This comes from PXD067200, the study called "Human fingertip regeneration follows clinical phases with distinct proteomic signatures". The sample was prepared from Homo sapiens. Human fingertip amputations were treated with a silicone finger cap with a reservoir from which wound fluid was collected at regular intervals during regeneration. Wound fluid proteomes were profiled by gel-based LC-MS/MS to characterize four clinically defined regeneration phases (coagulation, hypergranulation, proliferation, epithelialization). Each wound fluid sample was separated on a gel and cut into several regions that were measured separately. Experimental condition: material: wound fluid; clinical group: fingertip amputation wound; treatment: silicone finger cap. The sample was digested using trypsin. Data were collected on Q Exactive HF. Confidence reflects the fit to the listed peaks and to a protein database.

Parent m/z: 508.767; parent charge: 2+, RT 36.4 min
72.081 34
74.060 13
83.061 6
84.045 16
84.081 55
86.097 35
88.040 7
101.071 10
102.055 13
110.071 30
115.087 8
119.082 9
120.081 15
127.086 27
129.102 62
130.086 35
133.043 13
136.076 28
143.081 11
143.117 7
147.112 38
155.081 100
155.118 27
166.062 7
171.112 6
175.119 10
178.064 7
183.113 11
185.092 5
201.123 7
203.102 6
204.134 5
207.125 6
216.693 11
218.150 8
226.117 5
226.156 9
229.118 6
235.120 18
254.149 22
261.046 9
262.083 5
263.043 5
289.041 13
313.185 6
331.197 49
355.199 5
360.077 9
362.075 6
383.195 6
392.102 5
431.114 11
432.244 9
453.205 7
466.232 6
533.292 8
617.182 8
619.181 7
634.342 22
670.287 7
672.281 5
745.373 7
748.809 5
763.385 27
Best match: [Delta:H(2)C(2)]-AGVETTTPSK
Confidence: fairly high, 90%
Share of listed intensity explained: 60%
Bond coverage: 7 of 9
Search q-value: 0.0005
Neutral mass: 1015.519 Da
Annotated peaks: {"y1": 147.112, "y3": 331.197, "y4": 432.244, "y5": 533.292, "y6": 634.342, "y7": 763.385, "b2": 155.081, "b3": 254.149, "b4": 383.195, "y1-H2O": 129.102, "y1-NH3": 130.086, "y3-H2O": 313.185, "y7-H2O": 745.373, "b5-H2O": 466.232, "a2": 127.086, "a3": 226.156, "a4": 355.199, "internal PS": 185.092, "internal VE-CO": 201.123, "internal TT": 203.102, "internal VE": 229.118, "V immonium": 72.081, "T immonium": 74.060, "E-H2O immonium": 84.045, "K-NH3 immonium": 84.081, "E immonium": 102.055}